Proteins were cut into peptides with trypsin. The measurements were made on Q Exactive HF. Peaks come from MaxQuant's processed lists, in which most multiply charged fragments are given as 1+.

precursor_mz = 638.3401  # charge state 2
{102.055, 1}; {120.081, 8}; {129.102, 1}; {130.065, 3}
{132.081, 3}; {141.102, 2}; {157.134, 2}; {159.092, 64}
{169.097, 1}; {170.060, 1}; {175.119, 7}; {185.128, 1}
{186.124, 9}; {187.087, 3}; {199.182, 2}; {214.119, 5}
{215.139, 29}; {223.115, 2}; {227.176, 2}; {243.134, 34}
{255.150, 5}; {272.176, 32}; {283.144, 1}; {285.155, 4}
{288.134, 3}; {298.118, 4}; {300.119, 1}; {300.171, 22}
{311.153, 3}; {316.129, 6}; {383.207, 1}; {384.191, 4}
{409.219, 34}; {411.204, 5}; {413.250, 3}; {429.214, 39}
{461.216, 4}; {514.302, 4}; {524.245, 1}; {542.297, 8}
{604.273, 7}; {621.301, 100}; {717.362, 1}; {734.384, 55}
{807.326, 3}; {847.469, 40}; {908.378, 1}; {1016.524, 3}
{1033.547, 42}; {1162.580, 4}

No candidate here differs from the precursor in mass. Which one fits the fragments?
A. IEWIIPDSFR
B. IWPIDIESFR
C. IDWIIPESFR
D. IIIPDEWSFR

A

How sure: 99%
Labelled peaks: 102.055 [immonium E], 120.081 [immonium F], 159.092 [immonium W], 175.119 [y1], 199.182 [II-CO internal], 215.139 [a2], 227.176 [II internal], 243.134 [b2], 272.176 [WI-CO internal], 288.134 [EW-CO internal], 298.118 [EW-H2O internal], 300.119 [PDS internal], 300.171 [WI internal], 311.153 [y5^2], 316.129 [EW internal], 409.219 [y3], 411.204 [b3-H2O], 429.214 [b3], 514.302 [a4], 524.245 [y4], 542.297 [b4], 604.273 [y5-NH3], 621.301 [y5], 717.362 [y6-NH3], 734.384 [y6], 847.469 [y7], 1016.524 [y8-NH3], 1033.547 [y8], 1162.580 [y9]